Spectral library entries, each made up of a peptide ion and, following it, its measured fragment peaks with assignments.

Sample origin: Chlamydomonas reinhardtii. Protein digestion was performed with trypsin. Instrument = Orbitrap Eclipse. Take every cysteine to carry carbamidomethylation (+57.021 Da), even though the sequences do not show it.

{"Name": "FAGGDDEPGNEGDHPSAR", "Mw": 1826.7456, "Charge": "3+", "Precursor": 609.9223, "mz": [175.119, 181.510, 181.515, 191.118, 219.113, 230.077, 231.061, 245.077, 269.124, 276.134, 288.083, 301.114, 327.094, 333.156, 333.188, 345.104, 360.104, 370.177, 379.508, 398.167, 416.142, 430.241, 438.125, 448.182, 456.136, 474.146, 491.720, 520.231, 527.174, 537.221, 545.183, 559.752, 560.248, 560.900, 563.210, 564.228, 564.562, 567.300, 568.758, 570.215, 603.919, 624.274, 633.279, 674.241, 682.325, 690.792, 692.252, 707.274, 739.348, 748.305, 767.812, 776.816, 796.322, 796.818, 805.326, 831.841, 832.336, 840.845, 868.390, 871.304, 982.431, 1039.453, 1136.506, 1180.412], "i": [28, 20, 49, 474, 363, 39, 17, 33, 18, 65, 16, 24, 17, 24, 26, 47, 17, 17, 16, 37, 14, 273, 15, 38, 36, 58, 33, 71, 19, 65, 18, 28, 38, 73, 23, 17, 21, 160, 908, 53, 68, 122, 79, 17, 26, 137, 43, 25, 104, 103, 16, 110, 58, 68, 999, 18, 24, 195, 44, 17, 27, 51, 198, 48], "ann": ["y1", "", "", "a2", "b2", "internal GGD", "internal DD", "internal DE", "internal PGN", "b3", "internal GDD", "internal GNE", "", "b4", "y3", "internal GGDD", "internal DDE", "y7++", "", "internal EPGN", "internal NEGD", "y4", "", "b5", "", "", "y9++", "y10++", "", "y16+++", "", "y11-H2O++", "y11-NH3++", "y17+++", "b6", "", "", "y5", "y11++", "internal PGNEGD", "p-H2O+++", "y12-H2O++", "y12++", "b7-H2O", "y6", "y13++", "b7", "", "y7", "y14++", "y15-H2O++", "y15++", "y16-H2O++", "y16-NH3++", "y16++", "y17-H2O++", "y17-NH3++", "y17++", "y8", "", "y9", "y10", "y11", ""]}
P(correct): 0.99

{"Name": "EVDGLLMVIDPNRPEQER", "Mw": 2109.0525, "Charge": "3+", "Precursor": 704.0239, "mz": [151.218, 157.751, 159.647, 162.178, 162.803, 181.515, 183.113, 189.060, 201.123, 211.108, 229.118, 283.956, 309.523, 343.024, 357.486, 383.156, 443.655, 450.235, 468.246, 476.320, 486.255, 496.240, 496.554, 501.278, 506.841, 513.260, 528.267, 570.774, 595.725, 609.323, 613.996, 622.094, 627.316, 640.539, 676.849, 677.350, 698.683, 714.233, 742.369, 798.911, 855.458, 883.965, 941.477, 941.978, 1008.482, 1025.516, 1058.447, 1080.355, 1353.978, 1829.527, 1850.526, 1912.693, 1966.725, 1995.787], "i": [36, 33, 41, 38, 43, 343, 128, 36, 273, 92, 74, 61, 51, 45, 45, 258, 47, 53, 94, 45, 97, 226, 49, 43, 45, 644, 57, 144, 52, 166, 53, 44, 282, 54, 268, 352, 49, 52, 999, 932, 53, 164, 313, 437, 52, 61, 58, 49, 50, 59, 55, 50, 50, 53], "ann": ["", "", "", "", "", "", "", "", "a2", "b2-H2O", "b2", "", "", "", "", "b4-H2O", "", "", "", "", "", "b5-H2O", "", "", "", "y8++", "", "y9++", "", "b6-H2O", "", "", "y10++", "", "y11++", "y11++ isotope", "", "", "y12++", "y13++", "y14++", "y15++", "y16++", "y16++ isotope", "y8-NH3", "y8", "", "", "", "", "", "", "", ""]}
P(correct): 0.99